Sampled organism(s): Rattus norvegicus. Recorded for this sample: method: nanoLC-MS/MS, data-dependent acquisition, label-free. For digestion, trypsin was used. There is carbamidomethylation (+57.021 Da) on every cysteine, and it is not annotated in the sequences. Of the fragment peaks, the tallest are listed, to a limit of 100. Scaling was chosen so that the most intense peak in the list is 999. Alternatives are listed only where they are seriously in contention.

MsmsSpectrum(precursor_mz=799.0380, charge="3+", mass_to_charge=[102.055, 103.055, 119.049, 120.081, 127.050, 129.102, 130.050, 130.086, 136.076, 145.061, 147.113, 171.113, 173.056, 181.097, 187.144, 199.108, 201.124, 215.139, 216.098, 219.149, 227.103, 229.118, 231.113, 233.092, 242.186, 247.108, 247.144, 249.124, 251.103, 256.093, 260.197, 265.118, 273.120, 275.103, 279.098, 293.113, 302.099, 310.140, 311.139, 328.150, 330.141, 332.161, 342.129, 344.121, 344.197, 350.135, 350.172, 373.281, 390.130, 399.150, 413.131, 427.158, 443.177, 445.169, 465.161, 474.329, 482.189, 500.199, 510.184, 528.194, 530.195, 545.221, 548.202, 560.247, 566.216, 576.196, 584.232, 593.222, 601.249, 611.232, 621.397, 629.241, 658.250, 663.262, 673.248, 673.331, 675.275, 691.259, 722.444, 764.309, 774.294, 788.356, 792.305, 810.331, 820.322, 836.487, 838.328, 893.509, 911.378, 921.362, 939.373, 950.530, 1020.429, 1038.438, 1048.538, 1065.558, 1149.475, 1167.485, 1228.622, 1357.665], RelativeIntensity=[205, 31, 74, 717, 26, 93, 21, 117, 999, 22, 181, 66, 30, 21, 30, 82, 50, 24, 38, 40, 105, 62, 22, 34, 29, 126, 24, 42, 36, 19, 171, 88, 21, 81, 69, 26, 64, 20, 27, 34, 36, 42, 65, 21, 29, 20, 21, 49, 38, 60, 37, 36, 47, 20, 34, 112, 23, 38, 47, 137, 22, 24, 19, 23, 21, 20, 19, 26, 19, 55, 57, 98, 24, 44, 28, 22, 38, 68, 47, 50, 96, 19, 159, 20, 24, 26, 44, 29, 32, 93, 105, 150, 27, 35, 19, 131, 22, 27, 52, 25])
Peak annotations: 147.113 [y1 +K], 260.197 [y2 +L], 373.281 [y3 +I], 187.144 [y3^2+], 474.329 [y4 +T], 621.397 [y5 +F], 722.444 [y6 +T], 836.487 [y7 +N], 893.509 [y8 +G], 950.530 [y9 +G], 1065.558 [y10 +D], 1228.622 [y11 +Y], 1357.665 [y12 +E], 199.108 [b2 +TP], 328.150 [b3 +E], 443.177 [b4 +D], 500.199 [b5 +G], 629.241 [b6 +E], 792.305 [b7 +Y], 939.373 [b8 +F], 1038.438 [b9 +V], 1167.485 [b10 +E], 129.102 [y1-H2O], 130.086 [y1-NH3], 242.186 [y2-H2O], 1048.538 [y10-NH3], 181.097 [b2-H2O], 310.140 [b3-H2O], 482.189 [b5-H2O], 611.232 [b6-H2O], 774.294 [b7-H2O], 921.362 [b8-H2O], 1020.429 [b9-H2O], 1149.475 [b10-H2O], 171.113 [a2], 601.249 [a6], 764.309 [a7], 911.378 [a8], 145.061 [int DG-CO], 173.056 [int DG], 201.124 [int VE-CO], 215.139 [int TI], 216.098 [int NT], 219.149 [int FV-CO], 227.103 [int PE], 229.118 [int VE], 231.113 [int TF-H2O], 247.144 [int FV], 249.124 [int TF], 251.103 [int YD-CO], 265.118 [int EY-CO], 273.120 [int GNT], 275.103 [int EY-H2O], 279.098 [int YD], 293.113 [int EY], 302.099 [int EDG], 311.139 [int YF], 330.141 [int GGNT], 332.161 [int TFT-H2O], 342.129 [int PED], 344.121 [int DGGN], 350.135 [int GEY], 350.172 [int TFT], 399.150 [int PEDG], 465.161 [int DGEY], 528.194 [int PEDGE], 691.259 [int PEDGEY], 102.055 [imm(E)], 120.081 [imm(F)], 136.076 [imm(Y)]
Ranking:
1) TPEDGEYFVEYDGGNTFTILK, probability 99%
Molecular formula: C109H155N23O38
Calculated mass: 2394.0903 Da
Precursor mass error: +0.8 ppm
Explained intensity: 86%
Measured neutral mass: 2394.092 Da
Order not fixed by the main ion series: T1-P2